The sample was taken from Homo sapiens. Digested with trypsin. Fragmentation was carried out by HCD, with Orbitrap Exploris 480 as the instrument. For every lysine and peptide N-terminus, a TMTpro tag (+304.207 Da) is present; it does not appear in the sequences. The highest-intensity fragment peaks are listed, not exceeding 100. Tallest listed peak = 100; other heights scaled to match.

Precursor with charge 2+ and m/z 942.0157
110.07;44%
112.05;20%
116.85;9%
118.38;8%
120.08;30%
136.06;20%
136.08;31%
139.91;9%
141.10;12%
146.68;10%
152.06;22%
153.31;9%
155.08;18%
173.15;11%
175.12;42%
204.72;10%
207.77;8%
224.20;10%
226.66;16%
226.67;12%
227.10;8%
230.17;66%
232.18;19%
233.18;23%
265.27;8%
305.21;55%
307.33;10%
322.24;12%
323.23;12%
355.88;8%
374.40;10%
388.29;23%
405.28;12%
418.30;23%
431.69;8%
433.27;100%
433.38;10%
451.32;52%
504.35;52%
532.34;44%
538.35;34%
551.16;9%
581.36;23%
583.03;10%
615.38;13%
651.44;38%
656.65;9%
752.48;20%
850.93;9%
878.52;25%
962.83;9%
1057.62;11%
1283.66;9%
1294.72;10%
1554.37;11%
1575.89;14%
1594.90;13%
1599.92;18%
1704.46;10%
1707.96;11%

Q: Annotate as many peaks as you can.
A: 433.27 b1 | 305.21 whole tag | 504.35 a2 | 451.32 y1 | 532.34 b2 | 651.44 y3 | 538.35 y2 | 120.08 F immonium | 752.48 y4 | 615.38 b3-CH4SO | 405.28 a1 | 1057.62 y7

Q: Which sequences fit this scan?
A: QVM(ox)M(ox)FSATLSK [near certain]